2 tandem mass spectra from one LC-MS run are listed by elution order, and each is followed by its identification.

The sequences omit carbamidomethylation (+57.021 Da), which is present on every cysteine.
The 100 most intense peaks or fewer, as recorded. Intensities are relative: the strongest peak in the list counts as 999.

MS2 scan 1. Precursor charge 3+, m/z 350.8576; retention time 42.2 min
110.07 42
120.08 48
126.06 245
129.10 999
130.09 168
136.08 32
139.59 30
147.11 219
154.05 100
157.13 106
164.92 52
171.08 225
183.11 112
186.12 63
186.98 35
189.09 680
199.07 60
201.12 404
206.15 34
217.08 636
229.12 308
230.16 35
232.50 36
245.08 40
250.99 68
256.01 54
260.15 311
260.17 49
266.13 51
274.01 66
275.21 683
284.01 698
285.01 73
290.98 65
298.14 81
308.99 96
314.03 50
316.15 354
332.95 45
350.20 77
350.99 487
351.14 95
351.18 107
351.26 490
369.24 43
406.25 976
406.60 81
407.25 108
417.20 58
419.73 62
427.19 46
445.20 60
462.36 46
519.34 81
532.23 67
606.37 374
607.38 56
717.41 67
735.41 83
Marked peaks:
y(1) +K	147.11
y(2) +K	275.21
y(3) +M	406.25
y(4) +L	519.34
y(4) 2+	260.17
y(5) +S	606.37
y(6) +E	735.41
b(2) +SE	217.08
b(3) +V	316.15
b(4) +E	445.20
b(5) +S	532.23
y(1)-H2O	129.10
y(1)-NH3	130.09
y(6)-H2O	717.41
b(2)-H2O	199.07
b(3)-H2O	298.14
a(2)	189.09
a(4)	417.20
int(SL-H2O)	183.11
int(SL)	201.12
int(EV)	229.12
int(MK)	260.15
y(3) isotope	407.25
y(5) isotope	607.38
Peptide matches:
#1 SEVESLMKK (high)
Modifications: none | Chemical formula: C44H79N11O16S | Neutral mass: 1049.551 Da

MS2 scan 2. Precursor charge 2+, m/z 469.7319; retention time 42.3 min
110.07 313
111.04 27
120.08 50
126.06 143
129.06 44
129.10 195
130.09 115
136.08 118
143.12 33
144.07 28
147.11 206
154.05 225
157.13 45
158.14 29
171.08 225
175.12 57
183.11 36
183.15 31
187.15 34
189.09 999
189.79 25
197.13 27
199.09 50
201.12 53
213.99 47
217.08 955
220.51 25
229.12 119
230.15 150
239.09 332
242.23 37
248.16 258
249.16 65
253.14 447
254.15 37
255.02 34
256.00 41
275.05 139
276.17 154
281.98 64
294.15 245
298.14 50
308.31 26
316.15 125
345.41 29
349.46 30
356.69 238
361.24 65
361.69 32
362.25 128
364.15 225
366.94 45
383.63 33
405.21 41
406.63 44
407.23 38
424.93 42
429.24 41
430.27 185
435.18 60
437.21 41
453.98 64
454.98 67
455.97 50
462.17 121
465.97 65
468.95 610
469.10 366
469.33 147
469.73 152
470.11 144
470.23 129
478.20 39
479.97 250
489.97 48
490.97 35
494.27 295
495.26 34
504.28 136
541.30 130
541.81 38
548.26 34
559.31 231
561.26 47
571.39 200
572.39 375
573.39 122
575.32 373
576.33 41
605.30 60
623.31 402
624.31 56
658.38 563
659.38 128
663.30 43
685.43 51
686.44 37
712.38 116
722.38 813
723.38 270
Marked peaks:
y(1) +K	147.11
y(2) +M(ox)	294.15
y(3) +L	407.23
y(4) +S	494.27
y(5) +E	623.31
y(6) +V	722.38
y(6) 2+	361.69
b(2) +SE	217.08
b(3) +V	316.15
y(1)-H2O	129.10
y(1)-NH3	130.09
y(2)-CH4SO	230.15
y(4)-CH4SO	430.27
y(5)-CH4SO	559.31
y(5)-H2O	605.30
y(6)-CH4SO	658.38
b(3)-H2O	298.14
a(2)	189.09
parent 2+	469.73
int(VESL)	429.24
parent 2+ isotope	470.23
y(5) isotope	624.31
y(6)-CH4SO isotope	659.38
y(6) isotope	723.38
Peptide matches:
#1 SEVESLM(ox)K (high)
Modifications: oxidation on M7 | Chemical formula: C38H67N9O16S | Neutral mass: 937.449 Da

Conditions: This sample is of Homo sapiens origin. The proteins had been digested by trypsin. Peptide fragmentation: HCD.